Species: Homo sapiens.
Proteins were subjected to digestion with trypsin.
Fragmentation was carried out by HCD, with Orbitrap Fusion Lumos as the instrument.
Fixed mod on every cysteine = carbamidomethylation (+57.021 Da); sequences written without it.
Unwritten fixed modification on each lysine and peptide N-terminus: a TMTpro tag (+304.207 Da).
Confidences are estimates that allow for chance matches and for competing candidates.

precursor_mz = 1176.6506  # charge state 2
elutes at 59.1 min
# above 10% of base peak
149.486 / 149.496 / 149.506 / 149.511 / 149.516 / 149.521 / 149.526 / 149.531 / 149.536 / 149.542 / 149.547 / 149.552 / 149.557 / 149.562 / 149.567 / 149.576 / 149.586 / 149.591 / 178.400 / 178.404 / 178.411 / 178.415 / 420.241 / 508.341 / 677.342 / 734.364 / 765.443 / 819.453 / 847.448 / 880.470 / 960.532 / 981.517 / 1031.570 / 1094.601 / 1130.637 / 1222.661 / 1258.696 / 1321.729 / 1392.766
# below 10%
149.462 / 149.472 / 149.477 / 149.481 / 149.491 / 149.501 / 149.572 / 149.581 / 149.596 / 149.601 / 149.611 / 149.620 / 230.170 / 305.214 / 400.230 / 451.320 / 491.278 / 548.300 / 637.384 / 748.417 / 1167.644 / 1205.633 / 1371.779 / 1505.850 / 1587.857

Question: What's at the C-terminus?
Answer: K = lysine.

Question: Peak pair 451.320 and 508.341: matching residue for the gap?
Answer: Taking the difference yields 57.021, in agreement with glycine (G), residue mass 57.021.

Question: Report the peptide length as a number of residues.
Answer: Residue count: 17.

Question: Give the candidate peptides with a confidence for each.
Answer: DAGEGLLAVQITDQEGK
Estimated confidence: 99%
Next best: none

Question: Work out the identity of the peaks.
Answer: [(305.214, "cleaved tag"), (420.241, "b_1"), (451.320, "y_1"), (491.278, "b_2"), (508.341, "y_2"), (548.300, "b_3"), (637.384, "y_3"), (677.342, "b_4"), (734.364, "b_5"), (748.417, "y_4-NH3"), (765.443, "y_4"), (819.453, "a_6"), (847.448, "b_6"), (880.470, "y_5"), (960.532, "b_7"), (981.517, "y_6"), (1031.570, "b_8"), (1094.601, "y_7"), (1130.637, "b_9"), (1167.644, "parent-H2O++"), (1205.633, "y_8-NH3"), (1222.661, "y_8"), (1258.696, "b_10"), (1321.729, "y_9"), (1371.779, "b_11"), (1392.766, "y_10"), (1505.850, "y_11"), (1587.857, "b_13")]

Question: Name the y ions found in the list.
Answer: y1, y2, y3, y4, y5, y6, y7, y8, y9, y10 and y11.

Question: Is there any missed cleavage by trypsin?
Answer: Missed sites: 0.

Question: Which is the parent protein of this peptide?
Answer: Filamin-B (FLNB, O75369), residues 1546 to 1562.

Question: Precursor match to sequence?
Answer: The theoretical value, m/z 1176.6488, yields a relative error of +1.6 ppm.